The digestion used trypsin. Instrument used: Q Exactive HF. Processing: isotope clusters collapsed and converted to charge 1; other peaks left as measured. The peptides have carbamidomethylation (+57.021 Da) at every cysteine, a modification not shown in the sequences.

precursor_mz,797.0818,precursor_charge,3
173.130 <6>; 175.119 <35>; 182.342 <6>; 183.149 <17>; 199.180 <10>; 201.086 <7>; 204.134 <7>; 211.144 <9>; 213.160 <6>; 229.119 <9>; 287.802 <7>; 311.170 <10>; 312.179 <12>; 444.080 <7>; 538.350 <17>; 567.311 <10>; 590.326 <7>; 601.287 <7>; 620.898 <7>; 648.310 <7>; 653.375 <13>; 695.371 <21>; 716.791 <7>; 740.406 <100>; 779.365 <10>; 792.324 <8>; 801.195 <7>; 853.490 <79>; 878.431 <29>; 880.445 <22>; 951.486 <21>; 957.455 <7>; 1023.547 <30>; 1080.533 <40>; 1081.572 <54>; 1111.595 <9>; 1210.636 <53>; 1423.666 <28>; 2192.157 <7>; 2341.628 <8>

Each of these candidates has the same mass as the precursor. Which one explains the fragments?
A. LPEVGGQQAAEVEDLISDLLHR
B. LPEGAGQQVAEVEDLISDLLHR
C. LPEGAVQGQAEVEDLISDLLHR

C fits best.

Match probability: 0.98
Labelled peaks:
- 175.12: y1 +R
- 312.18: y2 +H
- 538.35: y4 +LL
- 653.38: y5 +D
- 740.41: y6 +S
- 853.49: y7 +I
- 1210.64: y10 +EDL
- 211.14: b2 +LP
- 567.31: b6
- 695.37: b7 +Q
- 880.45: b9 +GQ
- 951.49: b10 +A
- 1080.53: b11 +E
- 1423.67: b14 +VED
- 183.15: a2
- 201.09: internal AE
- 229.12: internal EV